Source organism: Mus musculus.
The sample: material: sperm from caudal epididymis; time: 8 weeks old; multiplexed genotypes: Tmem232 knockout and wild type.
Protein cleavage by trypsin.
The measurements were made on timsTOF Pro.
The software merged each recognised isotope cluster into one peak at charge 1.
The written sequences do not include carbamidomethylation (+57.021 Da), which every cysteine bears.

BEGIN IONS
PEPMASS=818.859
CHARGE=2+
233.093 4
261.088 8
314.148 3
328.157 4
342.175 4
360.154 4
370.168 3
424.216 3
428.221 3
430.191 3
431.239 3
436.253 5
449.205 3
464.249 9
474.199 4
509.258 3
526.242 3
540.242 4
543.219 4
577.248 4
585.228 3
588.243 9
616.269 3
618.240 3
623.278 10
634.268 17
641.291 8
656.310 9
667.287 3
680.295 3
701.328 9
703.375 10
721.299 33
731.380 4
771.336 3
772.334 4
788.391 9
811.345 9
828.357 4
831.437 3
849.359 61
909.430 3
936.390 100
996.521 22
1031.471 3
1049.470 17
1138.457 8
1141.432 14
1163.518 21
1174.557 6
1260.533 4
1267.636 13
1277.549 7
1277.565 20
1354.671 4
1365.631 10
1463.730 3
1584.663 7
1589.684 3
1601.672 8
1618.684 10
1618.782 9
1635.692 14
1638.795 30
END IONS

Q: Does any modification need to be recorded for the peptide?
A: No reportable modification.

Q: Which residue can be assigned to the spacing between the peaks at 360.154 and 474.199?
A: The residue mass of asparagine (N) is 114.043, which matches the gap of 114.045.

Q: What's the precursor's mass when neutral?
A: 1635.703 Da; that is (m/z − 1.00728) times 2.

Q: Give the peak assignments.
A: y5 577.248 | y6 +G 634.268 | y7 +S 721.299 | y9 +GA 849.359 | y10 +S 936.390 | y11 +L 1049.470 | y12 +N 1163.518 | y13 +N 1277.565 | b2 +EM 261.088 | b3 +V 360.154 | b4 +N 474.199 | b5 +N 588.243 | b6 +L 701.328 | y4-H2O 430.191 | y11-H2O 1031.471 | y13-NH3 1260.533 | b7-NH3 771.336 | b8-NH3 828.357 | a2 233.093 | NNL internal 342.175

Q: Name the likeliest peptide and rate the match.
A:
1. EMVNNLSGASGEEDGK (99%)

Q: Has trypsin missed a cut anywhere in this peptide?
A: No.

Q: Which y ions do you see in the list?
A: y5, y6, y7, y9, y10, y11, y12 and y13.

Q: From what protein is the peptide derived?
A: Protein chibby homolog 2 (Cby2, Q32MG2), residues 326 to 341.